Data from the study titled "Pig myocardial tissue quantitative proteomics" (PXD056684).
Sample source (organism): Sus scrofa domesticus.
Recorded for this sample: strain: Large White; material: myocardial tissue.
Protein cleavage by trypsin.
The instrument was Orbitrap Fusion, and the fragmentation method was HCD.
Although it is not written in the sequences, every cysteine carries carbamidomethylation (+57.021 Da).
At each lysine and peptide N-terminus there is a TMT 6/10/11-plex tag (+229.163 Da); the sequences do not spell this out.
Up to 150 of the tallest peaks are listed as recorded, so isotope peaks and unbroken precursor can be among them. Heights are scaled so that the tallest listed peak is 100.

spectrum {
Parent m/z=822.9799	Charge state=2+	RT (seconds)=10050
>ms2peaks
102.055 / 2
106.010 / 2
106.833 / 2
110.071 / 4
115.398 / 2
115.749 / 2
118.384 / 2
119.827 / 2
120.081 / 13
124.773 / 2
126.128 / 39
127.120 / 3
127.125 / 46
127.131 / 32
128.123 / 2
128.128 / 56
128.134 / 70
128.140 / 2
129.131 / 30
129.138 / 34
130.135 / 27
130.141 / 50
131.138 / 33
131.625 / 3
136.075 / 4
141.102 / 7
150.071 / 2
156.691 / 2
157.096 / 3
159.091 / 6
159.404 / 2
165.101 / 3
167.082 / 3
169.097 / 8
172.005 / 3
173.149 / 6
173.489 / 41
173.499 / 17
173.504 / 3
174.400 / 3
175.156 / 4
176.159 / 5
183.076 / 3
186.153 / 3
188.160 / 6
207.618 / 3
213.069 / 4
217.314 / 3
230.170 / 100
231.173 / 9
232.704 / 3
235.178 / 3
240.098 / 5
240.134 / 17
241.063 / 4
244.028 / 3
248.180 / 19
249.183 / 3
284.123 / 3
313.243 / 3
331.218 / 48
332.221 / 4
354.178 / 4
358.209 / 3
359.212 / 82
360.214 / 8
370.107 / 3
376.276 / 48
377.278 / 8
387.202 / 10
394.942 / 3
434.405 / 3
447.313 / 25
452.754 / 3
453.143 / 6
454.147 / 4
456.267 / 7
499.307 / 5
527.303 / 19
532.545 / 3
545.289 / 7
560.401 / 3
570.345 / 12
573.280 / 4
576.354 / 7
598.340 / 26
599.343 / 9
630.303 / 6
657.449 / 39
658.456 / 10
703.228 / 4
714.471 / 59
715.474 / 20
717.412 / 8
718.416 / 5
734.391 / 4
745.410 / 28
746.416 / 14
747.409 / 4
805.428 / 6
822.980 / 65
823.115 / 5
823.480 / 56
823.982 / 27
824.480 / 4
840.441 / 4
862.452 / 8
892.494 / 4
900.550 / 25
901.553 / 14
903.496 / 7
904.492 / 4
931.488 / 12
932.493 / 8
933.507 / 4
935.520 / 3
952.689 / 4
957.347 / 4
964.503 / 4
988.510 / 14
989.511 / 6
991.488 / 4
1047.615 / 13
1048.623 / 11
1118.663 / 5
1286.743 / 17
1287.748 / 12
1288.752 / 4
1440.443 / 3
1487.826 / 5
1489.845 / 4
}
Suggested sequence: EPAAFWGPLAK (almost certain, 99%)
Chemical formula: C74[13C]8H123N15[15N]2O18
Theoretical neutral mass: 1643.9441 Da
Explained intensity: 82%
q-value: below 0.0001
Neutral mass: 1643.945 Da
What each peak is: 230.17 is intact tag, 359.21 is b(1), 128.13 is tag reporter, 822.98 is prec^2, 714.47 is y(5), 823.48 is prec^2+i, 128.13 is tag reporter, 130.14 is tag reporter, 376.28 is y(1), 331.22 is a(1), 127.13 is tag reporter, 126.13 is tag reporter, 657.45 is y(4), 129.14 is tag reporter, 131.14 is tag reporter, 127.13 is tag reporter, 129.13 is tag reporter, 745.41 is b(5), 823.98 is prec^2+2i, 130.14 is tag reporter, 598.34 is b(4), 900.55 is y(6), 447.31 is y(2), 715.47 is y(5)+i, 527.30 is b(3), 240.13 is int(PAA), 1286.74 is y(10), 988.51 is b(7), 901.55 is y(6)+i, 746.42 is b(5)+i, 1047.62 is y(7), 120.08 is imm. F, 570.35 is a(4), 931.49 is b(6), 1287.75 is y(10)+i, 1048.62 is y(7)+i, 658.46 is y(4)+i, 387.20 is int(PAAF), 599.34 is b(4)+i, 231.17 is intact tag+i, 717.41 is a(5), 932.49 is b(6)+i, 360.21 is b(1)+i, 169.10 is int(PA), 377.28 is y(1)+i, 456.27 is b(2), 141.10 is int(PA-28), 903.50 is a(6), 159.09 is imm. W, 989.51 is b(7)+i, 630.30 is int(PAAFWG), 1118.66 is y(8), 499.31 is a(3), 718.42 is a(5)+i, 573.28 is int(PAAFW), 1288.75 is y(10)+2i, 824.48 is prec^2+3i, 332.22 is a(1)+i, 904.49 is a(6)+i, 560.40 is y(3), 127.12 is tag reporter, 128.12 is tag reporter, 102.06 is imm. E, 128.14 is tag reporter